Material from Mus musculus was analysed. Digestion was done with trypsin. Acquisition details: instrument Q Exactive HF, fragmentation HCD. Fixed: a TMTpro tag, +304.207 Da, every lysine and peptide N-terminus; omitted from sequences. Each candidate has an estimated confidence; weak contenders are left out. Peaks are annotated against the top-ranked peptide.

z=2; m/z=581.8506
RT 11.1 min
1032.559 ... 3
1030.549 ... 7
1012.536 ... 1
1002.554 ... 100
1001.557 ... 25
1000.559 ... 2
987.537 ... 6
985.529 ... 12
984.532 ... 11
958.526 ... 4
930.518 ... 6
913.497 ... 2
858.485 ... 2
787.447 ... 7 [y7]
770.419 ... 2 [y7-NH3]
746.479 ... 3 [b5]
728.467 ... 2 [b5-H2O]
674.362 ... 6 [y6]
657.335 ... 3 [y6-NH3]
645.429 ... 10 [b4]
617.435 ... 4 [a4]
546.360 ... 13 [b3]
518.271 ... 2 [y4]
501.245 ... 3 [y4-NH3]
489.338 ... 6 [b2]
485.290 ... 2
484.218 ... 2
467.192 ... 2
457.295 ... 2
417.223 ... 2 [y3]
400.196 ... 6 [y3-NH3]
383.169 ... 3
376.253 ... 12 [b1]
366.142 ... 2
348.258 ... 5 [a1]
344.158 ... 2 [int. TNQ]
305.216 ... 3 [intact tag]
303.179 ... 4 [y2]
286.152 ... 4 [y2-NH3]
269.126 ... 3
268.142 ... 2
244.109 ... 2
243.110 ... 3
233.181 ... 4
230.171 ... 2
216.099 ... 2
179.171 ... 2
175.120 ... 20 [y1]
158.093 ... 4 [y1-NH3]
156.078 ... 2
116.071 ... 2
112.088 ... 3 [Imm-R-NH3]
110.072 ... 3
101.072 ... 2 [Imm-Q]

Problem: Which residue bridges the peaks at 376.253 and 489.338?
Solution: Spacing 113.085 -> leucine or isoleucine (L/I), residue mass 113.084.

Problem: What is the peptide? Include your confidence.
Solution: AIGVTNQR
How sure: very strong, 99%

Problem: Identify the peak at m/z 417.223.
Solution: The ion at m/z 417.223 is y3, corresponding to the last 3 residues (NQR), charge 1+.

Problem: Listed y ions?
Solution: y1, y2, y3, y4, y6 and y7.